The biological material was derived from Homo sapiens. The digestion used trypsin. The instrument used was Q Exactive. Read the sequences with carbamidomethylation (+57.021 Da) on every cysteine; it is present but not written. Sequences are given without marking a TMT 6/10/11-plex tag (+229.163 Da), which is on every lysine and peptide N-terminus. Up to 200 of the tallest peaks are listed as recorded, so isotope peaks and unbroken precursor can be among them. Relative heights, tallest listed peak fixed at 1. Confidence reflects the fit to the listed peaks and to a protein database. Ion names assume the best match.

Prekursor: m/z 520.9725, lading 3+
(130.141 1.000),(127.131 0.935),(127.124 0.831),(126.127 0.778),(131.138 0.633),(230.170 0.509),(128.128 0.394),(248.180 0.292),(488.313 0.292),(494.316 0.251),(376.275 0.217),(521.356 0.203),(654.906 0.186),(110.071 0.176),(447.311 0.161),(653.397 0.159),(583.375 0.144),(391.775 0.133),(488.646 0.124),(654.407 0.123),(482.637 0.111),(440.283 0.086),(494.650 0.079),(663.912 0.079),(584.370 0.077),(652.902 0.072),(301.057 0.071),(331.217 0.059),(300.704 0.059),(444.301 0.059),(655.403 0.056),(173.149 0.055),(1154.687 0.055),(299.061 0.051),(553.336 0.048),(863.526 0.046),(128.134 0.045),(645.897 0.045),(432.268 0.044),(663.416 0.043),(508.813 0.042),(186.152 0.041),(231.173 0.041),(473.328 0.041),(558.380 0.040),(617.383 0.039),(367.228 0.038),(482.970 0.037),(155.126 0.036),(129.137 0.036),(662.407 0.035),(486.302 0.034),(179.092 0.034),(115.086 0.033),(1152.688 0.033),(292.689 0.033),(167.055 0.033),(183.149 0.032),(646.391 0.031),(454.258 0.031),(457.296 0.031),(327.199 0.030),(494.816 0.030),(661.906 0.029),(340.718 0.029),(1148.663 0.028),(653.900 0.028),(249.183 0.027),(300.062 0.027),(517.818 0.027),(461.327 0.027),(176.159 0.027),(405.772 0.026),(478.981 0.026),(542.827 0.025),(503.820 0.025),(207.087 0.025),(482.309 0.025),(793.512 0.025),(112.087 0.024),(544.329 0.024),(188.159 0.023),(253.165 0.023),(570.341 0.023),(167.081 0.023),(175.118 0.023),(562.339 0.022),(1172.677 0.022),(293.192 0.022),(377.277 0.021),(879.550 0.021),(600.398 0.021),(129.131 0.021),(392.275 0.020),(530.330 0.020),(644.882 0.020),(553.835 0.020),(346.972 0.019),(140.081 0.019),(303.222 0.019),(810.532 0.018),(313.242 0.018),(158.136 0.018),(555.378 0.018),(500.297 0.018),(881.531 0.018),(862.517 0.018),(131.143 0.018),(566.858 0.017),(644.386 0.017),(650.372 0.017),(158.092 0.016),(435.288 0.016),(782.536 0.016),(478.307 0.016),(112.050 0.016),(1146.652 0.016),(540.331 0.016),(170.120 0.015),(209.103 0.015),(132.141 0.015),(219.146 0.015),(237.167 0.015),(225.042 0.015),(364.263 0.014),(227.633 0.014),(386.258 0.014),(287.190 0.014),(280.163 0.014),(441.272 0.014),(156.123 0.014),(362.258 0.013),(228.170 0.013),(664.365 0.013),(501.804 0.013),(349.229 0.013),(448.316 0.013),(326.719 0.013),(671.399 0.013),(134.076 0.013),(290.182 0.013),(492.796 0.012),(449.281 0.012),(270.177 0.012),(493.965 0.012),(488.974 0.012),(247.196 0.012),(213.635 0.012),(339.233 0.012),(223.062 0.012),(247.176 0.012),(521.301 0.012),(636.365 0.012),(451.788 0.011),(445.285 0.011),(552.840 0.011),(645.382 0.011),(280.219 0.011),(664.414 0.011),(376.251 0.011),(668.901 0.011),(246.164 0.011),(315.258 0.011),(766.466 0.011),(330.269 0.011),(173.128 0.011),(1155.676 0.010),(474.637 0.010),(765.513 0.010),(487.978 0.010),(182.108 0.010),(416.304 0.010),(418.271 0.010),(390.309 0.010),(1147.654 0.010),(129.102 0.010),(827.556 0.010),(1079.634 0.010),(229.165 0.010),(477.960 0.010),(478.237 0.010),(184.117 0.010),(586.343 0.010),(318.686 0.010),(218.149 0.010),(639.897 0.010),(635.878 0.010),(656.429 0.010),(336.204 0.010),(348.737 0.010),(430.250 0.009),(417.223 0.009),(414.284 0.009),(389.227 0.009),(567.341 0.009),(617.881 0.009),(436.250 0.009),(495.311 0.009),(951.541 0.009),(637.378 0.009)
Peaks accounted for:
110.071  imm H
112.087  imm R-NH3
126.127  reporter
127.124  reporter
127.131  reporter
128.128  reporter
128.134  reporter
129.131  reporter
129.137  reporter
130.141  reporter
131.138  reporter
131.143  reporter
132.141  reporter 13C
230.170  intact tag
231.173  intact tag 13C
292.689  y3^2
293.192  y3^2 13C
300.704  b3^2
303.222  a1
327.199  y4-H3PO4^2
331.217  b1
340.718  b4-NH3^2
349.229  b4^2
376.275  y1
377.277  y1 13C
405.772  b5^2
416.304  a2
432.268  y6-H3PO4^2
440.283  b6-H3PO4^2
444.301  b2
447.311  y2
448.316  y2 13C
488.313  p-H3PO4^3
488.646  p-H3PO4^3 13C
508.813  b7-H3PO4^2
544.329  b8-H3PO4^2
566.858  y8-H3PO4^2
567.341  y3-NH3
583.375  b3-NH3
584.370  y3
600.398  b3
653.397  y4-H3PO4
793.512  b5-NH3
810.532  b5
863.526  y6-H3PO4
879.550  b6-H3PO4
ID: TLRPLS[Phospho]HAK [high]
PTMs: phosphorylation on S6; Precursor mass error: +0.1 ppm; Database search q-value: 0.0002; From protein: SH2 domain-containing protein 5 (SH2D5, Q6ZV89); Protein positions: 406-414; Precursor neutral mass: 1559.896 Da